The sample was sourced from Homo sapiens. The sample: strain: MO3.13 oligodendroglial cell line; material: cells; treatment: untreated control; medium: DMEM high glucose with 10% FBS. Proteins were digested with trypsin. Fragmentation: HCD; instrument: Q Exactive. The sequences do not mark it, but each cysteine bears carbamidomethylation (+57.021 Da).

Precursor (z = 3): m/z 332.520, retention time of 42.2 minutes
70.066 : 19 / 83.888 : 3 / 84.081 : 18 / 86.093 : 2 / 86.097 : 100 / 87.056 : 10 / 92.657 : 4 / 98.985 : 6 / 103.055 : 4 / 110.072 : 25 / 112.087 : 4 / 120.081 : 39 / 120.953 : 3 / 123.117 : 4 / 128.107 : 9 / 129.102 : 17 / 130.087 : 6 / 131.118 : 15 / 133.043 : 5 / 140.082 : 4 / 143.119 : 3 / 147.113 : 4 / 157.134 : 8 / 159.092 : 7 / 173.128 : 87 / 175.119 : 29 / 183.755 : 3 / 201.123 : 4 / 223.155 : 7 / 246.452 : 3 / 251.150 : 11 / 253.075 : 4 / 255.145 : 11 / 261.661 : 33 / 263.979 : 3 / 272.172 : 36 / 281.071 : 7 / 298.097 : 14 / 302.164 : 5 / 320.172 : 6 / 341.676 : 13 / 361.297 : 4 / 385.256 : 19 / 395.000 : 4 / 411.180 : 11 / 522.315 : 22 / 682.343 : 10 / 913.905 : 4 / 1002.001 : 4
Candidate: SLLCHLPR, probability 99%
Intensity explained: 68%
Backbone bonds with an ion: 6 of 7
Protein match: Probable ATP-dependent RNA helicase DDX56 (DDX56, Q9NY93)
Species: Homo sapiens
Order not shown by the fragments: S1-L2
Peak assignments: 70.066 is P immonium, 86.097 is L/I immonium, 110.072 is H immonium, 112.087 is R-NH3 immonium, 133.043 is C(cam) immonium, 173.128 is a2, 175.119 is y1, 201.123 is b2, 223.155 is int HL-CO, 251.150 is int HL, 255.145 is y2-NH3, 261.661 is y4^2, 272.172 is y2, 298.097 is int CH, 341.676 is y5^2, 385.256 is y3, 411.180 is int LCH, 522.315 is y4, 682.343 is y5